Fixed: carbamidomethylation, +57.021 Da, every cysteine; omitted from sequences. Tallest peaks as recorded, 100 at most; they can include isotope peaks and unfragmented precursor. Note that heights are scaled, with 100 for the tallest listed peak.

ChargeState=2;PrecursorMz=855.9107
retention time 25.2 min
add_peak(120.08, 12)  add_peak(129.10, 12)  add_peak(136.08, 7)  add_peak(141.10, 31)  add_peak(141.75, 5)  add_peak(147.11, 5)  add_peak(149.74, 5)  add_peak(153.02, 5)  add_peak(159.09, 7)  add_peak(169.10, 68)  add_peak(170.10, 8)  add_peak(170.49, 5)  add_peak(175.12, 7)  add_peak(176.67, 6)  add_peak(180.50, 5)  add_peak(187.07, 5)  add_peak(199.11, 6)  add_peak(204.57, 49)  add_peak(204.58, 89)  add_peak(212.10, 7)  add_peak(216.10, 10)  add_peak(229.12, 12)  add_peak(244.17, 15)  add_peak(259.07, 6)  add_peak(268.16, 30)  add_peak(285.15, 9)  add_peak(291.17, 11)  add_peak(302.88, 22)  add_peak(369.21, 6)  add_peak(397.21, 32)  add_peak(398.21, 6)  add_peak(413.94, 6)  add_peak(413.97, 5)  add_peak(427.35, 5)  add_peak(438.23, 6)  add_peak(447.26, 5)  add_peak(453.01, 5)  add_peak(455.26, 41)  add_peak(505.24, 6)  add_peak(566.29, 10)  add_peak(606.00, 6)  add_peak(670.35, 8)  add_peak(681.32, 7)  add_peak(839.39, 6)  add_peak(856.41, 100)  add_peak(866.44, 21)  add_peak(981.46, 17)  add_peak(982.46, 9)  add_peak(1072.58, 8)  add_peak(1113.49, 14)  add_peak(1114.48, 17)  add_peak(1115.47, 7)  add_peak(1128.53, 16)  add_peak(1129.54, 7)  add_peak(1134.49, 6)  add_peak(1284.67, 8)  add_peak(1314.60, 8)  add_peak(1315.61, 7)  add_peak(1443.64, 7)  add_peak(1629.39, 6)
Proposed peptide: [+26.0157]-AAVEWFDGKDFQGSK
Match confidence: 0.85
Precursor mass error: +1.1 ppm
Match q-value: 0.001
Matched peaks: 120.08: imm. F | 129.10: y1-H2O | 141.10: a2 | 147.11: y1 | 159.09: imm. W | 169.10: b2 | 170.10: b2 M+1 | 268.16: b3 | 291.17: y3 | 369.21: a4 | 397.21: b4 | 398.21: b4 M+1 | 566.29: y5 | 681.32: y6 | 866.44: y8 | 981.46: y9 | 982.46: y9 M+1 | 1128.53: y10 | 1129.54: y10 M+1 | 1314.60: y11 | 1315.61: y11 M+1 | 1443.64: y12

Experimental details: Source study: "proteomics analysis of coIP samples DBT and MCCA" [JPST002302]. The origin of the sample is Mus musculus. Conditions of this sample: genotype: wild type; treatment: IgG control pull-down. The sample was digested using trypsin. Precursors were fragmented using HCD; instrument: Q Exactive.